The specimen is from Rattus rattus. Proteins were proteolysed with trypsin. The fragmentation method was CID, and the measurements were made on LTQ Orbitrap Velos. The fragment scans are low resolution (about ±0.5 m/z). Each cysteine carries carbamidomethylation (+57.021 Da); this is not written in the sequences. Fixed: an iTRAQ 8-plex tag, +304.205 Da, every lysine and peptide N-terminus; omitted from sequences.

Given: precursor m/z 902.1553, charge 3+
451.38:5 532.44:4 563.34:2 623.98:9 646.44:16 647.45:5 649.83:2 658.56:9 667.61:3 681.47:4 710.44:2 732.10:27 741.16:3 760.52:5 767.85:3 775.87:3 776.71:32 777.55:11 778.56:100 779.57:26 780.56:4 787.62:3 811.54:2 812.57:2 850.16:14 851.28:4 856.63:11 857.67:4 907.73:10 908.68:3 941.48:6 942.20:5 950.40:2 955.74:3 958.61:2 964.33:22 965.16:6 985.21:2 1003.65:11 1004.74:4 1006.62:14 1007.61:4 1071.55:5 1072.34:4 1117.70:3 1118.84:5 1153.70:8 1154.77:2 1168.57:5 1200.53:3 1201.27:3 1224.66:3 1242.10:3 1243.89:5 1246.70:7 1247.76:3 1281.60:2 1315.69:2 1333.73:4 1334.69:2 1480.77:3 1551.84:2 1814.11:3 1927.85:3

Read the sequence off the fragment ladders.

Precursor m/z = 902.1553, charge = 3+, neutral mass = 2703.444 Da.

y series | from C-terminus | start H2O + H+ (19.018):
y1 451.38: +432.36 = K(+304.21)
y3 681.47: +230.09 = possibly D + D, or E + T, or M + V
y4 778.56: +97.09 = P
y6 1006.62: +228.06 = possibly D + L/I, or E + V, or M + P, or N + N
y7 1153.70: +147.08 = F
y8 1224.66: +70.96 = A
Mass difference, last y ion to MH+: 1479.79 = an unassigned stretch

We read the b series from the N-terminus, starting from a proton (1.007):
b2 532.44: +531.43 = possibly A + R, or L/I + N, or Q + V, after taking off the terminal +304.21
b3 646.44: +114.00 = N
b5 856.63: +210.19 = possibly L/I + P
b6 1003.65: +147.02 = F
b7 1117.70: +114.05 = N
b8 1246.70: +129.00 = E
b9 1333.73: +87.03 = S
b10 1480.77: +147.04 = F
b11 1551.84: +71.07 = A
b13 1814.11: +262.27 = possibly D + F, or D + M(+15.99), or M + M, or V + Y

Across the two ladders, b 1814.11 to the complement of y 1006.62: 115.27 = D
Across the two ladders, b 1814.11 to the complement of y 778.56: 112.79 = L/I

Result: <gap 531.43>N<gap 210.19>FNESFAFDLP<gap 230.09>K, incomplete where a mass is shown. L stands for leucine or isoleucine, which have the same mass.

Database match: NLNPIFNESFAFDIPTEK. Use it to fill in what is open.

531.43 Da is [+304.2054]-NL, whose residues add up to 531.332.
210.19 Da is PI, whose residues add up to 210.137.
230.09 Da is TE, whose residues add up to 230.090.
The whole peptide comes to 2703.437 Da, against 2703.444 measured.

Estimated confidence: secure, 99%
Matched peaks: 778.56 = y4 | 776.71 = b11²⁺ | 732.10 = b10-H2O²⁺ | 779.57 = y4 13C | 964.33 = b14²⁺ | 646.44 = b3 | 1006.62 = y6 | 850.16 = b12²⁺ | 1003.65 = b6 | 856.63 = b5 | 907.73 = b13²⁺ | 658.56 = b9-H2O²⁺ | 623.98 = b8²⁺ | 1153.70 = y7 | 1246.70 = b8 | 451.38 = y1 | 760.52 = y4-H2O | 647.45 = b3 13C | 857.67 = b5 13C | 1007.61 = y6 13C | 681.47 = y3 | 1004.74 = b6 13C | 1333.73 = b9 | 532.44 = b2 | 1480.77 = b10 | 667.61 = b9²⁺ | 741.16 = b10²⁺ | 1814.11 = b13 | 1224.66 = y8 | 1117.70 = b7 | 1247.76 = b8 13C | 1551.84 = b11 | 1154.77 = y7 13C | 1334.69 = b9 13C | 563.34 = y2-NH3